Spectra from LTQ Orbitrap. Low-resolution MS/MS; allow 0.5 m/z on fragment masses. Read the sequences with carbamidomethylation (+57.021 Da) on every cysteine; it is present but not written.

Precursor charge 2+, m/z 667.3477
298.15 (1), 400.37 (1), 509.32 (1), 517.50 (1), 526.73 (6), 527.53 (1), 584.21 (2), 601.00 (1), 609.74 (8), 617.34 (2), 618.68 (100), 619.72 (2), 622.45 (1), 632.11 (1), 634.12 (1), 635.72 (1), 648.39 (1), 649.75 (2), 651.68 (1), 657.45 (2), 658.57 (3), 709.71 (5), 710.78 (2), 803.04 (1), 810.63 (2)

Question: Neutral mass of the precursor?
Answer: The neutral mass is 1332.681 Da, from (m/z − 1.00728) × 2.

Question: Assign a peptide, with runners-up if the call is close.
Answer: S(ph)DLQTPLVRPK (0.95)

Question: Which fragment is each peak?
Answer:
  298.15 b3-98
  526.73 y9^2+
  618.68 prec-98^2+
  658.57 prec-18^2+
  709.71 y6
  710.78 y6 isotope

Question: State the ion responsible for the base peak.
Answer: m/z 618.68 is prec-98^2+: the whole peptide after loss of phosphoric acid.

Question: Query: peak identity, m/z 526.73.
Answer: Ion y9^2+ is the peak at m/z 526.73: the last 9 residues (LQTPLVRPK), charge 2+.